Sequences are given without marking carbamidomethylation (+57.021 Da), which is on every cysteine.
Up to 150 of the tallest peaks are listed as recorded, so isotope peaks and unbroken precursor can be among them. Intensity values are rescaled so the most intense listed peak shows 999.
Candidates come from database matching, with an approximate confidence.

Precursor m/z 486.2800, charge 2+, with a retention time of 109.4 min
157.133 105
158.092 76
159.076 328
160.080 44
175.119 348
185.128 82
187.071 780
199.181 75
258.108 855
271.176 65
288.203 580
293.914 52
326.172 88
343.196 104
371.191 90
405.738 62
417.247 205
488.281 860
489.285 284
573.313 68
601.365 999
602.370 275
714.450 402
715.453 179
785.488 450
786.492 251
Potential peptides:
1. GEALIAELR (almost certain)
Modifications: none
Chemical formula: C42H74N12O14
Monoisotopic mass: 970.5447 Da
Precursor error: +0.7 ppm
Explained intensity: 96%
Cleavages seen: 7 of 8
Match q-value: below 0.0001
Species: Pseudomonas aeruginosa
Neutral mass: 970.545 Da
Marked peaks:
y5 601.365
y4 488.281
b3 258.108
b2 187.071
y2 288.203
y7 785.488
y6 714.450
y1 175.119
a2 159.076
y4 iso1 489.285
y5 iso1 602.370
y7 iso1 786.492
y3 417.247
y6 iso1 715.453
internal AL-CO 157.133
a4 343.196
b4 371.191
internal AL 185.128
y1-NH3 158.092
y2-NH3 271.176
a2 iso1 160.080

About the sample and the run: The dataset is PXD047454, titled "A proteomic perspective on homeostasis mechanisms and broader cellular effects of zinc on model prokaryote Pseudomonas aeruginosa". Sample source (organism): Pseudomonas aeruginosa PAO1. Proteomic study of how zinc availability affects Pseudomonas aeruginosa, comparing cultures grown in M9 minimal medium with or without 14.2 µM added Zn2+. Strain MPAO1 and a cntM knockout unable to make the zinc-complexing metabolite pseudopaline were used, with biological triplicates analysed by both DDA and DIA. Recorded for this sample: material: cells; medium: M9 minimal medium; time: 16 h (mid-log phase). Digestion of the proteins employed trypsin. Analysis was carried out on Q Exactive.